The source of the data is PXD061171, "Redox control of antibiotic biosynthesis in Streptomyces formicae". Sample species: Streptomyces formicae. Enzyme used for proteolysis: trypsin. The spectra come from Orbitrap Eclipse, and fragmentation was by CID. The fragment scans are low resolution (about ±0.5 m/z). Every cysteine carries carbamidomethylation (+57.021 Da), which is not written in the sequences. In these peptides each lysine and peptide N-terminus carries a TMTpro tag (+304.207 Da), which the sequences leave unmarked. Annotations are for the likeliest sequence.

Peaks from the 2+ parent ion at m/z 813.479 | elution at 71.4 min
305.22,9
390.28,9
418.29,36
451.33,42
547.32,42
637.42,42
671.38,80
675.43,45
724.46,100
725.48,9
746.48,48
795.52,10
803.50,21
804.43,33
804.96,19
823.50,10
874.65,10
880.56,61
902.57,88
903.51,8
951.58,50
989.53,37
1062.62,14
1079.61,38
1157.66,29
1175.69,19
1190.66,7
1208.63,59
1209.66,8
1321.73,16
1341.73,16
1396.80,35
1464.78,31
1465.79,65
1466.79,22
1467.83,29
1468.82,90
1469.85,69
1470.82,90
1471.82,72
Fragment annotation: 451.33 -> y1, 637.42 -> y2, 724.46 -> y3, 823.50 -> y4, 880.56 -> y5, 951.58 -> y6, 1079.61 -> y7, 1208.63 -> y8, 418.29 -> b1, 547.32 -> b2, 675.43 -> b3, 746.48 -> b4, 803.50 -> b5, 902.57 -> b6, 989.53 -> b7, 1175.69 -> b8, 1062.62 -> y7-NH3, 1190.66 -> y8-H2O, 1157.66 -> b8-H2O, 390.28 -> a1, 874.65 -> a6, 804.43 -> precursor-H2O++, 725.48 -> y3 M+1, 903.51 -> b6 M+1, 1209.66 -> y8 M+1
ID: LEQAGVSWK
Match probability: 99%
Mods: only the fixed ones; Monoisotopic mass: 1624.9434 Da; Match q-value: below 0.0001; Measured neutral mass: 1624.943 Da; Order not fixed by the main ion series: none